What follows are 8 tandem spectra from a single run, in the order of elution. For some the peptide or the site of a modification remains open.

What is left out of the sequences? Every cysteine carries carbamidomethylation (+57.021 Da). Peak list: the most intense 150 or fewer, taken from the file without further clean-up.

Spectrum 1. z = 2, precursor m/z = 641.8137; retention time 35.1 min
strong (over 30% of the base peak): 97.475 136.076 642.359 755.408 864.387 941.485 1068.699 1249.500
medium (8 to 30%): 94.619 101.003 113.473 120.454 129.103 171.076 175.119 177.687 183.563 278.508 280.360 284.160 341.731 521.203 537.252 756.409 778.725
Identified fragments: none
Suggested sequence: unknown

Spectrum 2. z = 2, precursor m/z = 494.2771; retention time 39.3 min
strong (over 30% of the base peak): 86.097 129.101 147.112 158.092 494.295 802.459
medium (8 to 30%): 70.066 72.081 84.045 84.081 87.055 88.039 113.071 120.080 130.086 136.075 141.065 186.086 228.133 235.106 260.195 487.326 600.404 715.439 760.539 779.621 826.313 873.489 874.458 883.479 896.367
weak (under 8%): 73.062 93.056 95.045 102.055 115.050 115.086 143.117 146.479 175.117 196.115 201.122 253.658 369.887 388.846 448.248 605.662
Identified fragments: 84.081 is imm(K-NH3), 86.097 is imm(L/I), 87.055 is a1, 88.039 is imm(D), 129.101 is y1-H2O, 130.086 is y1-NH3, 147.112 is y1, 158.092 is a2, 186.086 is b2, 228.133 is int(IN), 260.195 is y2, 487.326 is y4, 600.404 is y5, 715.439 is y6, 802.459 is y7, 873.489 is y8
Suggested sequence: NASDINLLK (prob. 99%)
Formula: C42H74N12O15 | Intensity explained: 57% | Stretches of unproven order: N6-L7

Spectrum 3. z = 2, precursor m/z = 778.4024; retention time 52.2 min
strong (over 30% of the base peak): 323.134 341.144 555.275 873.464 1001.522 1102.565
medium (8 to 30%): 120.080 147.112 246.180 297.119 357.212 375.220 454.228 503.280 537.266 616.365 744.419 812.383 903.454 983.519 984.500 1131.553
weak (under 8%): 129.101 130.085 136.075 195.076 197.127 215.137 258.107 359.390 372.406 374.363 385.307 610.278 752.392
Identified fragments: 129.101 is y1-H2O, 130.085 is y1-NH3, 147.112 is y1, 195.076 is b2-H2O, 197.127 is int(LT-H2O), 215.137 is int(LT), 246.180 is y2, 258.107 is int(QE), 323.134 is b3-H2O, 341.144 is b3, 357.212 is y3-H2O, 375.220 is y3, 454.228 is b4, 503.280 is y4, 537.266 is b5-H2O, 555.275 is b5, 616.365 is y5, 744.419 is y6, 873.464 is y7, 983.519 is y8-H2O, 984.500 is y8-NH3, 1001.522 is y8, 1102.565 is y9
Suggested sequence: [Gln->pyro-Glu]-QTQLTQEQIQEVK (prob. 99%)
Formula: C66H110N18O25 | Intensity explained: 83% | Stretches of unproven order: Q1-Q3

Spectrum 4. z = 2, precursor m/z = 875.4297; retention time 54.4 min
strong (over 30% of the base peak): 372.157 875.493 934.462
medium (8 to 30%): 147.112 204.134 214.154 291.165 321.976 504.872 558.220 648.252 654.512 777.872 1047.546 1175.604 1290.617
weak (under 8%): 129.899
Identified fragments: 147.112 is y1, 204.134 is y2, 214.154 is a2, 291.165 is y3, 372.157 is b3-NH3, 558.220 is b5-NH3, 934.462 is y9, 1047.546 is y10, 1175.604 is y12
Suggested sequence: QIM[Oxidation]ADGAIGAECIISGK (prob. 90%)
Formula: C72H124N20O26S2 | Intensity explained: 67% | Stretches of unproven order: Q1-D5, G6-A7, G9-I14

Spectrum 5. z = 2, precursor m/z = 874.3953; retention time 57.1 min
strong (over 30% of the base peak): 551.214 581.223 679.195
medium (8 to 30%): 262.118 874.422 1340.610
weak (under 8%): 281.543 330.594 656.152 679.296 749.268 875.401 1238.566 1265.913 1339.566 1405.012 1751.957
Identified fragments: 262.118 is b2, 1238.566 is b11
Suggested sequence: FNFTGTDVDLQESM[Oxidation]K (prob. 60%)

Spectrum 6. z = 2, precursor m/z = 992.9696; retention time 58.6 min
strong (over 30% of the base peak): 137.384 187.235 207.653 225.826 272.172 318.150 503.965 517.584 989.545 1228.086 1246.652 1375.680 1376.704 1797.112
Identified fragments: 272.172 is y2, 318.150 is b3, 989.545 is y8, 1246.652 is y10, 1375.680 is y11
Suggested sequence: AVM[Oxidation]EYEEQEVVQYVPR (prob. 90%)
Formula: C87H133N21O30S | Intensity explained: 44% | Stretches of unproven order: A1-M3, E4-Y5, E7-Q8, E9-V14, P15-R16

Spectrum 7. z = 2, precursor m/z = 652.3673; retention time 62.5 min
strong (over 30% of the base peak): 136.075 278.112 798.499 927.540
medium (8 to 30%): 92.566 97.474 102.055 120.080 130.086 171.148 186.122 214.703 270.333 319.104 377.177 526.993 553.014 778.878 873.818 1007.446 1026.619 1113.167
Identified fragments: 102.055 is imm(E), 130.086 is y1-NH3, 136.075 is imm(Y), 278.112 is b2, 377.177 is b3, 798.499 is y8, 927.540 is y9
Suggested sequence: YNVEPTLGGILK (prob. 85%)
Formula: C60H98N14O18 | Intensity explained: 57% | Stretches of unproven order: Y1-N2, P5-K12

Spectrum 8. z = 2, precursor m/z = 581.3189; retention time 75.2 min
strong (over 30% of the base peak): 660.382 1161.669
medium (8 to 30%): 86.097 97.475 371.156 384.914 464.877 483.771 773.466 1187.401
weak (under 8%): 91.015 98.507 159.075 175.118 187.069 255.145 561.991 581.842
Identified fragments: 86.097 is imm(L/I), 159.075 is a2, 175.118 is y1, 187.069 is b2, 371.156 is b4-H2O, 660.382 is y5, 773.466 is y6
Suggested sequence: DATTIMQLIR (prob. 90%)
Formula: C49H88N14O16S | Intensity explained: 36% | Stretches of unproven order: D1-A2, M6-I9

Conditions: The sample was prepared from Paramecium tetraurelia. Proteolysis was carried out with trypsin. For these measurements the instrument was timsTOF Pro 2.